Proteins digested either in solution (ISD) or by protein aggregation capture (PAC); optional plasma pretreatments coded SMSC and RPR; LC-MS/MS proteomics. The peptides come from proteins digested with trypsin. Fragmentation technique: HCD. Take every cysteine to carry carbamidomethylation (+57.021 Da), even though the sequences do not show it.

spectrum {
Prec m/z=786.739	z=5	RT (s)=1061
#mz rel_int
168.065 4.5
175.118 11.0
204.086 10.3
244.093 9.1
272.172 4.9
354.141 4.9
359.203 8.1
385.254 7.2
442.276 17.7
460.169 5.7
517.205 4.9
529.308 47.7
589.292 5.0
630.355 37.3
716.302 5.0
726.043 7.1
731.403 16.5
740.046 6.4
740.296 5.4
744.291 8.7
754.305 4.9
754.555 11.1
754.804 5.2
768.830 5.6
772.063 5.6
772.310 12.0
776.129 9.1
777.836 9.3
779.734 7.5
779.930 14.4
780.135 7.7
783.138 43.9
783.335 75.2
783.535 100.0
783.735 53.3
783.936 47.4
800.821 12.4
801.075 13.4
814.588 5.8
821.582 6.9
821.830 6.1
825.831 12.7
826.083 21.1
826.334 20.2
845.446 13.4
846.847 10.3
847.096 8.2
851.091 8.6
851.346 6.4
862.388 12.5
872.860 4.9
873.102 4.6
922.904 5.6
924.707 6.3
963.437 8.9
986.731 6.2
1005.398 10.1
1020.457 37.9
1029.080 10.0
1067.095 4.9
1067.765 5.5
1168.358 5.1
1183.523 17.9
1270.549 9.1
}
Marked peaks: 783.535 precursor-17^5+ iso1, 783.335 precursor-17^5+, 783.735 precursor-17^5+ iso2, 529.308 y(5), 783.936 precursor-17^5+ iso3, 783.138 precursor-18^5+, 630.355 y(6), 442.276 y(4), 731.403 y(7), 845.446 y(8), 175.118 y(1), 1005.398 b(30)^3+, 1029.080 b(31)^3+, 244.093 b(2), 744.291 b(6), 385.254 y(3), 460.169 b(4), 716.302 a(6), 1067.095 b(32)^3+
Top candidate: DQDTFHPSGGSHTTHGSESDGHSHGSQEGGANTTSGPIR
ID confidence: 0.90
Modifications: none; Monoisotopic mass: 3928.6618 Da; Explained intensity: 56%; Bond coverage: 11 of 38; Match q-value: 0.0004; Observed mass: 3928.659 Da
Apparently also in the isolation window: GGSTSYGTGSETESPR (2+, m/z 786.84): 272.172 y(2), 359.203 y(3), 589.292 y(5), 862.388 y(8), 963.437 y(9), 1020.457 y(10), 1183.523 y(11), 1270.549 y(12)